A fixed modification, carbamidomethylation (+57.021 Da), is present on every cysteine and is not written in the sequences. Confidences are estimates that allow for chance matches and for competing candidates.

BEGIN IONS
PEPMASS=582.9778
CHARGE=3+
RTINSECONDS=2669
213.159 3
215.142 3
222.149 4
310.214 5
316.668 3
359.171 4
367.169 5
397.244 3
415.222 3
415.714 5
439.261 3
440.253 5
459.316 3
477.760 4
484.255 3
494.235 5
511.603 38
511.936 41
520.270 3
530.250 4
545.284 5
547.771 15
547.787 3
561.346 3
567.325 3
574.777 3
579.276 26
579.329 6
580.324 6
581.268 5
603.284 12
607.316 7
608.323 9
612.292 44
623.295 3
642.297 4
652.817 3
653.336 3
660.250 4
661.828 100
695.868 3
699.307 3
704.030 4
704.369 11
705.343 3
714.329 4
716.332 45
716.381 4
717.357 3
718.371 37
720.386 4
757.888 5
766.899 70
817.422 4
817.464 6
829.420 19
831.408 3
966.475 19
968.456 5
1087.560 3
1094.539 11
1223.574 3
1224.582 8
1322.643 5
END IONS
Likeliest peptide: ITPIVEGAHIHMLCR
Est. probability: 0.99
Modifications: only the fixed ones
Calculated mass: 1745.9069 Da
Cleavages seen: 10 of 14
Neutral mass: 1745.912 Da
Fragment annotation: 661.828 -> y11++; 766.899 -> y13++; 716.332 -> y5; 612.292 -> y10++; 511.936 -> y13+++ M+1; 511.603 -> y13+++; 718.371 -> y12++; 579.276 -> y4; 829.420 -> y6; 966.475 -> y7; 547.771 -> y9++; 603.284 -> y10-H2O++; 1094.539 -> y9; 545.284 -> y14+++; 757.888 -> y13-H2O++; 1322.643 -> y11; 310.214 -> int PIV; 817.422 -> y14++; 652.817 -> y11-H2O++; 1223.574 -> y10; 215.142 -> b2; 213.159 -> int IV; 699.307 -> y5-NH3

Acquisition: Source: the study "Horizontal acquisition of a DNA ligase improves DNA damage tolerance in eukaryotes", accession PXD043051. This one is from Adineta vaga. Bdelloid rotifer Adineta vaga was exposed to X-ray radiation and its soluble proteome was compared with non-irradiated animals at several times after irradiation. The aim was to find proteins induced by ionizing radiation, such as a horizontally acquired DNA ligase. Experimental condition: material: whole animal soluble protein extract. Protease used: trypsin. Acquired on timsTOF Pro.